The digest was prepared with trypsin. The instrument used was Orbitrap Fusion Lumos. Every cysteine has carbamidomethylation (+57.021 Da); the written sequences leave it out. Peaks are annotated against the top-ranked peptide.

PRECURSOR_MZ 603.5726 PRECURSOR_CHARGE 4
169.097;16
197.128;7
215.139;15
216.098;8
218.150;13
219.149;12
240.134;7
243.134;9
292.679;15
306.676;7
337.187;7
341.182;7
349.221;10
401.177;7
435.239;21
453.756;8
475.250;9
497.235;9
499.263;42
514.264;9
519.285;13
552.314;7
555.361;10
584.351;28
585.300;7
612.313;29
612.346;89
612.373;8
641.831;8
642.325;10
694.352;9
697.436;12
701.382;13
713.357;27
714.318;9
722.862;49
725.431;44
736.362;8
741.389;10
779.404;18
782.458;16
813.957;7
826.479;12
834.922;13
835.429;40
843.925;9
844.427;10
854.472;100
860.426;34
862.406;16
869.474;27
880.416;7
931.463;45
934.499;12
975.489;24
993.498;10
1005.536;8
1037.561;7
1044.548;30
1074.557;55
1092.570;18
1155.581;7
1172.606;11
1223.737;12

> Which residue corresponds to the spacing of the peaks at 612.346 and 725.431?
A difference of 113.085 is observed; it matches leucine or isoleucine (L/I), residue mass 113.084.

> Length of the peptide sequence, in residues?
The peptide has 21 residues.

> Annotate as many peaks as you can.
218.150 [y2+ +AK] | 475.250 [y4+ +QE] | 612.313 [y5+ +H] | 713.357 [y6+ +T] | 860.426 [y7+ +F] | 931.463 [y8+ +A] | 1044.548 [y9+ +L] | 1172.606 [y10+ +Q] | 694.352 [y12++ +SQ] | 722.862 [y13++ +G] | 779.404 [y14++ +I] | 843.925 [y15++ +E] | 499.263 [b4+] | 612.346 [b5+ +L] | 306.676 [b5++] | 725.431 [b6+ +L] | 854.472 [b7+ +E] | 514.264 [y9-NH3++] | 1155.581 [y10-NH3+] | 641.831 [y11-H2O++] | 642.325 [y11-NH3++] | 834.922 [y15-H2O++] | 584.351 [a5+] | 697.436 [a6+] | 826.479 [a7+] | 215.139 [internal LE-CO] | 216.098 [internal SQ] | 243.134 [internal LE] | 401.177 [internal GSQQ] | 844.427 [y15++ isotope]

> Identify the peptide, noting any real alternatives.
VRDQLLEIGSQQLAFTHQEAK, secure

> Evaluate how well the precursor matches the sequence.
Expected m/z 603.5724; deviation +0.3 ppm.

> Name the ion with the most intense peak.
You are looking at b7+ at m/z 854.472, which corresponds to the first 7 residues (VRDQLLE), charge 1+.

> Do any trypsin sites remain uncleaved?
1, C-terminal to R2.